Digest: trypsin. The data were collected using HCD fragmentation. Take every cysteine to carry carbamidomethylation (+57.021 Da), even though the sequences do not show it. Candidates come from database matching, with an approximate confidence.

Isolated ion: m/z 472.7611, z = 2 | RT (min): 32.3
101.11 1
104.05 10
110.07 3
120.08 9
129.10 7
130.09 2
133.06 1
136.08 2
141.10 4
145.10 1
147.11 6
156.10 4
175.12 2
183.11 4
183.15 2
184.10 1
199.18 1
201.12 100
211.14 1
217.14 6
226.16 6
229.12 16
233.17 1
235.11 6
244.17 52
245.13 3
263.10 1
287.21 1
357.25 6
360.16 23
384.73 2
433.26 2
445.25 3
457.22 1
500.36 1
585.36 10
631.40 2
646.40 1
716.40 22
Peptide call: DIMLDIPK
Assignment confidence: 99%
Other candidates: nothing close
Modified residues: none; Precursor error: +3.0 ppm; Intensity explained: 83%; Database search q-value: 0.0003; Neutral mass: 943.508 Da
Peak annotations: immonium K 101.11, immonium M 104.05, y1-H2O 129.10, y1-NH3 130.09, y1 147.11, internal-IP-CO 183.15, a2 201.12, internal-IP 211.14, internal-IM-CO 217.14, y2-H2O 226.16, b2 229.12, y2 244.17, internal-IM 245.13, y3 357.25, b3 360.16, y5 585.36, y6 716.40